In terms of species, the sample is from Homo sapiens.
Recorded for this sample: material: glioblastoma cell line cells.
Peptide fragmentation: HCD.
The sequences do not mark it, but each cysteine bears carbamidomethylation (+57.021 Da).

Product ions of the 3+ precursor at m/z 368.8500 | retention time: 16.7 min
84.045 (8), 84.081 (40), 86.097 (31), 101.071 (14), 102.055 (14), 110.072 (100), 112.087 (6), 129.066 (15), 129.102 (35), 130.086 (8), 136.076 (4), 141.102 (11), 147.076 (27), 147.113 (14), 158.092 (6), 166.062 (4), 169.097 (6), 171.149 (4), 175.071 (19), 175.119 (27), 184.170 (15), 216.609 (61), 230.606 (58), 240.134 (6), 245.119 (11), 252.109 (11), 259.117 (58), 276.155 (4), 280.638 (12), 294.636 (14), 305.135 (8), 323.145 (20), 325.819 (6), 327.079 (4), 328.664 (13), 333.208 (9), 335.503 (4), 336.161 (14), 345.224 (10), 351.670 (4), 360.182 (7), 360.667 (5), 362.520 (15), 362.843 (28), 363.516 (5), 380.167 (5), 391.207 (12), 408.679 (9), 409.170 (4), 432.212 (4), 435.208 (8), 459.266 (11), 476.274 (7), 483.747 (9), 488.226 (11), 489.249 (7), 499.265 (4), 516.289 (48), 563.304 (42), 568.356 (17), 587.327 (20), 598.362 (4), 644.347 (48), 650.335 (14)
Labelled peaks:
| m/z | ion |
|---|---|
| 175.12 | y1 |
| 345.22 | y3 |
| 459.27 | y4 |
| 516.29 | y5 |
| 587.33 | y6 |
| 644.35 | y7 |
| 391.21 | y8^2 |
| 483.75 | y10^2 |
| 252.11 | b2 |
| 323.15 | b3 |
| 230.61 | b4^2 |
| 259.12 | b5^2 |
| 294.64 | b6^2 |
| 380.17 | b8^2 |
| 408.68 | b9^2 |
| 158.09 | y1-NH3 |
| 499.27 | y5-NH3 |
| 305.14 | b3-H2O |
| 362.52 | precursor-H2O^3 |
| 362.84 | precursor-NH3^3 |
| 101.07 | int GA-CO |
| 129.07 | int GA |
| 86.10 | immonium L/I |
| 110.07 | immonium H |
| 112.09 | immonium R-NH3 |
Proposed peptide: HNAHGAGNGLR selected as M+1
Reliability: 90%
Other candidates: none
Mods: none | Elemental formula: C44H70N20O14 | Explained intensity: 55% | Bonds covered: 10 of 10 | Species: Homo sapiens | Measured neutral mass: 1103.528 Da (M+1 peak)